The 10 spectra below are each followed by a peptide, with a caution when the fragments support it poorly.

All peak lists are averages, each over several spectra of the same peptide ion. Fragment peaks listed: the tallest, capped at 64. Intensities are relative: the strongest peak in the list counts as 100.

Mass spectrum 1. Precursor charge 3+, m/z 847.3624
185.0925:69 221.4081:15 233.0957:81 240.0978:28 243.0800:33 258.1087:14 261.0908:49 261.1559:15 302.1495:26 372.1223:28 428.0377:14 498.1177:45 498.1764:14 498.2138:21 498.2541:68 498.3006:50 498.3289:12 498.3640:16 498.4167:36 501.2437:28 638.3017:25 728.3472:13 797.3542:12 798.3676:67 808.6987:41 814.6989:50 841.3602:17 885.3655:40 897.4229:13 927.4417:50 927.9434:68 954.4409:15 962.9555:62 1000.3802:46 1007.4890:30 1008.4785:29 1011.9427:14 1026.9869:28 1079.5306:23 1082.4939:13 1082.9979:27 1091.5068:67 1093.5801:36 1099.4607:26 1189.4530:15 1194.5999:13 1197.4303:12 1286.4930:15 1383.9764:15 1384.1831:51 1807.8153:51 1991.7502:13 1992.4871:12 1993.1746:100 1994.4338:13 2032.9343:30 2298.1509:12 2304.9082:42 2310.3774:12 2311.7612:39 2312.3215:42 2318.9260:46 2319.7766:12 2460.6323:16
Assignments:
y2 261.16
y10 1197.43
y18²⁺ 1011.94
b2 261.09
y5-H3PO4 501.24
y6-H3PO4 638.30
y8-H3PO4 885.37
y9-H3PO4 1000.38
y10-H3PO4 1099.46
y17-H3PO4²⁺ 927.44
y19-H3PO4²⁺ 1026.99
b2-H2O 243.08
b3-H2O 372.12
b8-H2O 897.42
b9-NH3²⁺ 498.25
b10-NH3 1082.49
b11-H2O 1194.60
b17-NH3²⁺ 962.96
b20-H3PO4²⁺ 1091.51
a2 233.10
p-H3PO4³⁺ 814.70
p-H2O³⁺ 841.36
y17-H3PO4²⁺ 13C 927.94
Likeliest peptide: EMEQAGLRPSLMVDC(cam)SHGNS(ph)NK
Estimated confidence: very likely, 85%

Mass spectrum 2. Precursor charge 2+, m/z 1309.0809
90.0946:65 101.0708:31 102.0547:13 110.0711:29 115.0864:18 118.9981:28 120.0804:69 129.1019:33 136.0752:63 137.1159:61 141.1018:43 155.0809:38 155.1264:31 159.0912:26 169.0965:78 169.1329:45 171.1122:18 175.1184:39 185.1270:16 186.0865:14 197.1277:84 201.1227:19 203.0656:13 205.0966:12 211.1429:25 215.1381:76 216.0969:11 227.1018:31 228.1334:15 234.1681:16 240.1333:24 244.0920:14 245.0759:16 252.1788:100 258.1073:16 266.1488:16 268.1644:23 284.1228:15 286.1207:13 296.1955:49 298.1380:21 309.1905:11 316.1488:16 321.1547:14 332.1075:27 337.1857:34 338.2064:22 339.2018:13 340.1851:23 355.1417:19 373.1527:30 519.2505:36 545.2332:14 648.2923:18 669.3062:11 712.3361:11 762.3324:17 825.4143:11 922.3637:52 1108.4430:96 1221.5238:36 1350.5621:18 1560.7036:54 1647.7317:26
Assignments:
y1 175.12
y4 519.25
y5 648.29
y6 762.33
y7 922.36
y8 1108.44
y9 1221.52
y10 1350.56
y12 1560.70
y13 1647.73
b3 338.21
b6 669.31
a2 197.13
int EPG 284.12
int LSD-H2O 298.14
int LSD 316.15
int SDE 332.11
int PLE 340.19
immonium Q 101.07
immonium E 102.05
immonium W 159.09
Likeliest peptide: E(pyro)ILSDEPGM(ox)SPLEIWC(cam)NESQER
Estimated confidence: near certain, 99%

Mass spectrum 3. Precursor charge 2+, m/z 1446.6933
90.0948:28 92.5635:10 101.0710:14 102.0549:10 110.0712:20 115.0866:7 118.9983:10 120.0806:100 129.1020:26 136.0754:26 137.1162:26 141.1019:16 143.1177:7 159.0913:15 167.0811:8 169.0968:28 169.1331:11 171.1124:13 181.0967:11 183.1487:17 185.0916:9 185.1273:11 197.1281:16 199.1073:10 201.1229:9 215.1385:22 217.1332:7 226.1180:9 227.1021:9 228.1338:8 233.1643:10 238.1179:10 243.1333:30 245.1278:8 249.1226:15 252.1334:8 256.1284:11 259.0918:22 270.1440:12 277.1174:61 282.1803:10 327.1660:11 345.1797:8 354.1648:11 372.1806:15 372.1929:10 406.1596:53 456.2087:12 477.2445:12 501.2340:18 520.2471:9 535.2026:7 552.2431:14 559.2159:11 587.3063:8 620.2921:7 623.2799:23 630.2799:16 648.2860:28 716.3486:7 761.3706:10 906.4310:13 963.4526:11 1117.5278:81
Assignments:
y5 552.24
y6 623.28
y9 906.43
y10 963.45
y12 1117.53
b2 243.13
b5 648.29
b6 761.37
y1-H2O 129.10
y2-NH3 201.12
b3-H2O 372.19
b4-H2O 501.23
b5-H2O 630.28
a1 102.05
a2 215.14
a5 620.29
int PSA-H2O 238.12
int PSA 256.13
int PSAA 327.17
int EEL-H2O 354.16
int EEL 372.18
int FEE 406.16
int PSAAE 456.21
int PSAAEC 559.22
immonium F 120.08
Likeliest peptide: EIFEELFPLPSAAECVPGGPSVAC(cam)SSAK
Estimated confidence: very likely, 90%

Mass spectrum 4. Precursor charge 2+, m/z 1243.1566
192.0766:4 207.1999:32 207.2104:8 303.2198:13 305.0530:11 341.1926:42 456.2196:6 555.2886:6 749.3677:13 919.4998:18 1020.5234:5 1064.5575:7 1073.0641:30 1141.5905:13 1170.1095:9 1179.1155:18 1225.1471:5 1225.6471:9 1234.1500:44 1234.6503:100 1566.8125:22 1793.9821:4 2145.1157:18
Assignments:
y3 341.19
y4 456.22
y5 555.29
y7 749.37
y10 1020.52
y15 1566.81
b7 919.50
b19 2145.12
b19²⁺ 1073.06
b20²⁺ 1141.59
b21²⁺ 1170.11
b19-NH3²⁺ 1064.56
p-H2O²⁺ 1234.15
p-NH3²⁺ 1234.65
Likeliest peptide: EKFERTKPHVNVGTIGHVDHGK
Estimated confidence: very likely, 90%

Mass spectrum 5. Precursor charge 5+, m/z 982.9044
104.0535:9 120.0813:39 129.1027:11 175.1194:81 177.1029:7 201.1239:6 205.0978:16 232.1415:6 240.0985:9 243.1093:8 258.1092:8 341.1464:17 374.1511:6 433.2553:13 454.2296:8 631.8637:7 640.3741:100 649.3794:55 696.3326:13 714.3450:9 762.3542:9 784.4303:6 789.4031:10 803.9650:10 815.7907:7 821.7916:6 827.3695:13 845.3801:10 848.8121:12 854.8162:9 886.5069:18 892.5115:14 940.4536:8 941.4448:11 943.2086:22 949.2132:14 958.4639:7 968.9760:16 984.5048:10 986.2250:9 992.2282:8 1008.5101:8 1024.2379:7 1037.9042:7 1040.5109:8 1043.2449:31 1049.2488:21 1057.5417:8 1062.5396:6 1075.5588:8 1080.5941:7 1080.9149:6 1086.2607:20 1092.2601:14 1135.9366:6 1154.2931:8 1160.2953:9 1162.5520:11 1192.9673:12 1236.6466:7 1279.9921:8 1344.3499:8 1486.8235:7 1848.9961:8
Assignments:
y1 175.12
y11²⁺ 649.38
y11³⁺ 433.26
y22³⁺ 821.79
y23³⁺ 854.82
y24³⁺ 892.51
y26³⁺ 949.21
y27³⁺ 992.23
y29³⁺ 1049.25
y30³⁺ 1092.26
y32³⁺ 1160.30
b2 258.11
b6 714.35
b7 845.38
b8 958.46
b9 1057.54
y11-H2O²⁺ 640.37
y14-H2O²⁺ 803.97
b2-H2O 240.10
b3-H2O 341.15
b4-H2O 454.23
b6-H2O 696.33
b7-H2O 827.37
b8-H2O 940.45
b8-NH3 941.44
b9-NH3 1040.51
int GF-CO 177.10
int GF 205.10
int NQ 243.11
int NQM 374.15
immonium M 104.05
immonium F 120.08
Likeliest peptide: EQTLNQMLVEMDGFEGNEGIIVIAATNRPDVLDPALLRPGRFDR
Estimated confidence: very likely, 90%

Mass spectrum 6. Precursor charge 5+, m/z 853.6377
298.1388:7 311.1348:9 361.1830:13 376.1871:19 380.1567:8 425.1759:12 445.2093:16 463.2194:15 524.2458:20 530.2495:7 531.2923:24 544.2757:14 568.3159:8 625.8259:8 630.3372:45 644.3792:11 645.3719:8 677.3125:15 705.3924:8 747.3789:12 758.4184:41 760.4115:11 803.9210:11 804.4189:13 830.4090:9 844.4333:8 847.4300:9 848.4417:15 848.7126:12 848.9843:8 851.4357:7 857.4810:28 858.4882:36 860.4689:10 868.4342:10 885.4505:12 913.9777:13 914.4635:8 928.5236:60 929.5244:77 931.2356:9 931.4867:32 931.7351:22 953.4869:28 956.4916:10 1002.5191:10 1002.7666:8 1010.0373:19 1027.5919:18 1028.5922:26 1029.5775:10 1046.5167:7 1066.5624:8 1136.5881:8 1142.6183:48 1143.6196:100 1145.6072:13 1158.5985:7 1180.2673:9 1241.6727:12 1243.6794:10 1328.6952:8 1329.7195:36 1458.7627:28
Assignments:
y5 630.34
y6 758.42
y9²⁺ 568.32
y10²⁺ 625.83
y13²⁺ 747.38
y14²⁺ 803.92
y15²⁺ 868.43
y17²⁺ 953.49
y18²⁺ 1010.04
y19²⁺ 1066.56
y30³⁺ 1136.59
y31³⁺ 1180.27
y33³⁺ 1241.67
b24²⁺ 1329.72
b3-H2O 311.13
b4-H2O 425.18
b5-H2O 524.25
y14²⁺ 13C 804.42
Likeliest peptide: EQANVALMFLTGRDN(deam)EVDKILGLEIGADDYITKPFNPR
Estimated confidence: very likely, 90%

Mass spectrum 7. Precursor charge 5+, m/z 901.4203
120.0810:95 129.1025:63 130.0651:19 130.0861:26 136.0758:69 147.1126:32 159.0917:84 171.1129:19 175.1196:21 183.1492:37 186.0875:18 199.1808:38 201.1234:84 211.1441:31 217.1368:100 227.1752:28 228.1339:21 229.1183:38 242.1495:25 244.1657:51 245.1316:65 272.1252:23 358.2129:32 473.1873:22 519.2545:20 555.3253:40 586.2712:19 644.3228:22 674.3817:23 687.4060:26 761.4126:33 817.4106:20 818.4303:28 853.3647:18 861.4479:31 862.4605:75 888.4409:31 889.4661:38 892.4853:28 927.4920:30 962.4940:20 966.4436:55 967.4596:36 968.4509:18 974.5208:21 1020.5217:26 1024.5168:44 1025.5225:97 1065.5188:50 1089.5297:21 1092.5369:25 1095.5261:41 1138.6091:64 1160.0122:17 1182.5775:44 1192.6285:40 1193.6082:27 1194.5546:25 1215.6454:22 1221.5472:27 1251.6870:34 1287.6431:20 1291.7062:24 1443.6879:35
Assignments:
y1 147.11
y2 244.17
y7 674.38
y8 761.41
y9 862.46
y10 1025.52
y11 1138.61
y12 1251.69
b2 229.12
b6 853.36
b7 966.44
b8 1065.52
b9 1194.55
y1-H2O 129.10
y1-NH3 130.09
a2 201.12
int PL-CO 183.15
int IL-CO 199.18
int PL 211.14
int IL 227.18
int PLF 358.21
immonium F 120.08
immonium Y 136.08
immonium W 159.09
b7 13C 967.46
b7 13C2 968.45
Likeliest peptide: DLWWHDLVEQASDQHQAEEM(ox)N(deam)AEDPLFILYTSGSTGKPK
Estimated confidence: very likely, 85%

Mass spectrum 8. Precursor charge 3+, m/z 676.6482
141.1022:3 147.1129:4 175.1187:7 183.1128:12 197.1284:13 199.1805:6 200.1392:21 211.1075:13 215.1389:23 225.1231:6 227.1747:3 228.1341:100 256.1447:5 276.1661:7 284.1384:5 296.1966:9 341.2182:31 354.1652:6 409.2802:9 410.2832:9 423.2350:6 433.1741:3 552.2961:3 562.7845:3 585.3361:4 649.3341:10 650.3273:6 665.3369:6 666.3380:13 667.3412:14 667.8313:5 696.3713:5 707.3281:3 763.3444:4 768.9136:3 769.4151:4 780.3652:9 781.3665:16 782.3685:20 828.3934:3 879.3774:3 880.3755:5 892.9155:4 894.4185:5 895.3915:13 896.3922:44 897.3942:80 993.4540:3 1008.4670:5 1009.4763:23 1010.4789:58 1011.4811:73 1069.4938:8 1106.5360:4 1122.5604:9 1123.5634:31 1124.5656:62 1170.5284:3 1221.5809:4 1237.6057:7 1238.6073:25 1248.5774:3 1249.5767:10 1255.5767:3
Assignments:
y1 147.11
y6 649.33
y7 780.37
y8 895.39
y11²⁺ 650.33
b10 1248.58
y6-CH4SO 585.34
y7-NH3 763.34
b2-H2O 225.12
b3-H2O 354.17
a2 215.14
Likeliest peptide: EIELEDKFEN(deam)MGAQM(ox)VK
Estimated confidence: very likely, 90%

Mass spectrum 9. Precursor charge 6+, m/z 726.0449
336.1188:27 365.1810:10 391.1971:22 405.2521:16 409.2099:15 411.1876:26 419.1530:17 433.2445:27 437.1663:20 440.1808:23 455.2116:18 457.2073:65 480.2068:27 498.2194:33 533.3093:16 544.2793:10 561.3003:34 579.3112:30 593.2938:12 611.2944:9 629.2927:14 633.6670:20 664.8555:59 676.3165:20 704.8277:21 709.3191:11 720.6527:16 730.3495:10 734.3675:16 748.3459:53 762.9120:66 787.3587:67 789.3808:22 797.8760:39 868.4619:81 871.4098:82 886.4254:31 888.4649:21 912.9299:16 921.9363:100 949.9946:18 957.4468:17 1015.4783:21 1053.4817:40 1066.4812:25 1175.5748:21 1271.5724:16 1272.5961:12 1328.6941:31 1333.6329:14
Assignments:
y12 1328.69
y12²⁺ 664.86
y14²⁺ 762.91
y16²⁺ 868.46
y16³⁺ 579.31
y17²⁺ 949.99
y17³⁺ 633.67
b4 411.19
b5 498.22
b6 611.29
b5-H2O 480.21
b6-H2O 593.29
int AGVY 391.20
Likeliest peptide: E(pyro)IADSIGAYLFVDMAHVAGLVAAGVYPNPVPHAHVVTTTTHK
Estimated confidence: toss-up, 60%

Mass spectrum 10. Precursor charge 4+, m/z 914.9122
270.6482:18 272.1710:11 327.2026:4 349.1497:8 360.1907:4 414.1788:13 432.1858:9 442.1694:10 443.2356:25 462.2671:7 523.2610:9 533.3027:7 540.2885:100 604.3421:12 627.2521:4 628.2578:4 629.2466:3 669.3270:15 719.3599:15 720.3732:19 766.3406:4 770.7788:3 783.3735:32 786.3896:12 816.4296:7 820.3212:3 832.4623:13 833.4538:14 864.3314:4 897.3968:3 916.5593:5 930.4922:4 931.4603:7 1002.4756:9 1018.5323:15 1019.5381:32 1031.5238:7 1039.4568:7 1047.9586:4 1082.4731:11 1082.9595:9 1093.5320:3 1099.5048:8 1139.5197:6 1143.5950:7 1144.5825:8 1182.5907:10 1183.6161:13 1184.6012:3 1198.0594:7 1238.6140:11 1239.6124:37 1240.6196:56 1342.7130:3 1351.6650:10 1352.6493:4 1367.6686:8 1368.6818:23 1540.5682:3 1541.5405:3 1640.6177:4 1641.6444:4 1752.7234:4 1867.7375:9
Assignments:
y4 443.24
y5 540.29
y5²⁺ 270.65
y6 669.33
y7 783.37
y10 1099.50
b7 864.33
b13 1541.54
b14 1640.62
b21²⁺ 1198.06
y5-NH3 523.26
y7-NH3 766.34
y8-NH3 897.40
y10-NH3 1082.47
b18-H2O²⁺ 1039.46
b19-H2O²⁺ 1082.96
b20-H2O²⁺ 1139.52
int NVI 327.20
int YGQ 349.15
b14 13C 1641.64
Likeliest peptide: EGN(deam)DFYHEMTDSNVIDKVSLVYGQMNEPPGNR
Estimated confidence: toss-up, 60%
Alternatives: EGNDFYHEMTDSN(deam)VIDKVSLVYGQMNEPPGNR (long shot, 30%)

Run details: Source species: Escherichia coli. Ions fragmented via HCD.